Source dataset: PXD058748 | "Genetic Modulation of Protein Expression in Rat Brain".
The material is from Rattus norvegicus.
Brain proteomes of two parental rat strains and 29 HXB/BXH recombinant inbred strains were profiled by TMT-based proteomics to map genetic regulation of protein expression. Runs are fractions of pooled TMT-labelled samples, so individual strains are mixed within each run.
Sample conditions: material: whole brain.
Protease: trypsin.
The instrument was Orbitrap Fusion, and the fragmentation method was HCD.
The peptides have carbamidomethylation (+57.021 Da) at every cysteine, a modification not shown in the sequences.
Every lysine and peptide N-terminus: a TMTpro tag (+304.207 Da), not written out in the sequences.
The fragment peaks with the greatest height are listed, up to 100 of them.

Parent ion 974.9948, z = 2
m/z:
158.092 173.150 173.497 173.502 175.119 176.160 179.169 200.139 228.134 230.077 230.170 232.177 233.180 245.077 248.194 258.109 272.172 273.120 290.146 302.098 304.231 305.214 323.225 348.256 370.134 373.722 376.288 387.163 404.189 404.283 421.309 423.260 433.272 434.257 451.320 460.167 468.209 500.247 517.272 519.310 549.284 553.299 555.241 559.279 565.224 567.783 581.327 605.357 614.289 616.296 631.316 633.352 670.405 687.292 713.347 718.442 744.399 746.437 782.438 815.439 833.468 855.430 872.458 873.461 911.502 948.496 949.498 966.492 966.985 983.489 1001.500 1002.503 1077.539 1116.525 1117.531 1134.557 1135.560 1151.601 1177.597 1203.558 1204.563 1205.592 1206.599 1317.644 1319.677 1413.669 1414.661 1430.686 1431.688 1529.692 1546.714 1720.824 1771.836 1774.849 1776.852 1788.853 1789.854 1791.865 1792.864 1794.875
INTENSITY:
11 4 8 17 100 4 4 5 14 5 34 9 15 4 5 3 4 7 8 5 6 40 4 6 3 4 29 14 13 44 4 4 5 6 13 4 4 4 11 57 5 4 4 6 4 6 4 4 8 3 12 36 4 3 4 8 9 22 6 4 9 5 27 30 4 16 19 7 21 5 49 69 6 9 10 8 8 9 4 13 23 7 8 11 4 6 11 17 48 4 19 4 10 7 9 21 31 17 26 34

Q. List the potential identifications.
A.
- VDNLSDEGALNINDR, probability 0.99

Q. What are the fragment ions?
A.
ion	m/z
y1	175.119
y2	290.146
y3	404.189
y4	517.272
y5	631.316
y6	744.399
y7	815.439
y8	872.458
y9	1001.500
y10	1116.525
y11	1203.558
y13	1430.686
b1	404.283
b2	519.310
b3	633.352
b4	746.437
b5	833.468
b6	948.496
b7	1077.539
b8	1134.557
b9	1205.592
y1-NH3	158.092
y2-NH3	273.120
y3-NH3	387.163
y4-NH3	500.247
y5-NH3	614.289
y8-NH3	855.430
y9-H2O	983.489
y13-NH3	1413.669
b8-NH3	1117.531
a1	376.288
a3	605.357
a4	718.442
a9	1177.597
p-NH3^2+	966.492
internal NL-CO	200.139
internal NL	228.134
internal DN	230.077
internal DE	245.077
internal EGA	258.109
internal DEG	302.098
intact tag	305.214
y8 isotope	873.461
b6 isotope	949.498
b8 isotope	1135.560
b9 isotope	1206.599
y13-NH3 isotope	1414.661